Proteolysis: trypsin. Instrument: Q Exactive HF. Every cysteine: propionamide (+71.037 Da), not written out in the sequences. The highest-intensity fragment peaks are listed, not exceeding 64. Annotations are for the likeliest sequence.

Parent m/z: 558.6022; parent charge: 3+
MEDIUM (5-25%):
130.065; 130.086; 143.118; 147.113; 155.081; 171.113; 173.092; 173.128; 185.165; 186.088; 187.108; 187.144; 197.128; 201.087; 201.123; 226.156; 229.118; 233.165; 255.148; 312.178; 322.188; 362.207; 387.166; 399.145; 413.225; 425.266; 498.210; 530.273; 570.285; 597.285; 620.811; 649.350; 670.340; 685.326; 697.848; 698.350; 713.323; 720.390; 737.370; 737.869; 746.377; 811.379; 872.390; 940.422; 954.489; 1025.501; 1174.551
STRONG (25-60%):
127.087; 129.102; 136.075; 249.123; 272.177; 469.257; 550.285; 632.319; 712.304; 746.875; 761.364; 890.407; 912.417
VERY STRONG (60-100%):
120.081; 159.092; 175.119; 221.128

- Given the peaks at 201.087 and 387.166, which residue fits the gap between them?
  A difference of 186.079 is observed; it matches tryptophan (W), residue mass 186.079.

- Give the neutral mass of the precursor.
  With 1.00728 as the proton mass, (m/z − 1.00728) × 3 = 1672.785 Da.

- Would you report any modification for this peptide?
  No, none.

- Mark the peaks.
  120.08 -> F immonium; 136.08 -> Y immonium; 159.09 -> W immonium; 173.09 -> a2; 175.12 -> y1; 186.09 -> int(GGA); 201.09 -> b2; 322.19 -> y2; 387.17 -> b3; 469.26 -> y3; 632.32 -> y4; 685.33 -> b7; 737.37 -> y12(2+); 737.87 -> y12(2+) M+1; 761.36 -> y5; 872.39 -> y6-18; 890.41 -> y6; 1174.55 -> y10

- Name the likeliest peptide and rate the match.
  AEWLGGAVEEYFFR [0.99]
Probable second peptide in the scan: TFLVWINEEDHLR, 3+, precursor 557.95. Ions: 249.12 -> b2; 362.21 -> b3; 425.27 -> y3; 912.42 -> y7; 1025.50 -> y8